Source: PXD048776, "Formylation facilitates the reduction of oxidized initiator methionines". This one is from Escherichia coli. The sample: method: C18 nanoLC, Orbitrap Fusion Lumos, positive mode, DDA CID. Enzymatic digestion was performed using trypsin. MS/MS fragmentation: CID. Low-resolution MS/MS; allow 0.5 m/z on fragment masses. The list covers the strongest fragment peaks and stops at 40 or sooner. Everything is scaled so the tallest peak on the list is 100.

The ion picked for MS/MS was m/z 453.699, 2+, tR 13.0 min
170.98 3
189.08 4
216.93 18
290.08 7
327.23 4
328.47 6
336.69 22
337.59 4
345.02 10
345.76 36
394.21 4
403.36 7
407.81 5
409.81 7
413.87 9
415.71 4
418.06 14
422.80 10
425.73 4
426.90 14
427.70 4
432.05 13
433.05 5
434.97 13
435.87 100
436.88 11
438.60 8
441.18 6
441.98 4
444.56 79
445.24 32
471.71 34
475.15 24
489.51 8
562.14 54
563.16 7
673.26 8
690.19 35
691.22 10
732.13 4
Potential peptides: {"TDQSGQDR": "high"}
Modifications: none; Chemical formula: C33H55N13O17; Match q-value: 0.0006; Source protein: Single-stranded DNA-binding protein (ssb, P0AGE2); Protein's organism: Escherichia coli; Neutral mass: 905.383 Da; Peptide ends: one end was not made by the enzyme; Residues the ladder does not order: T1-D2
Assignments: 290.08 = y2; 418.06 = y3; 475.15 = y4; 562.14 = y5; 690.19 = y6; 345.76 = y6++; 216.93 = b2; 345.02 = b3; 432.05 = b4; 732.13 = b7; 673.26 = y6-NH3; 336.69 = y6-H2O++; 189.08 = a2; 444.56 = precursor-H2O++; 563.16 = y5 isotope; 691.22 = y6 isotope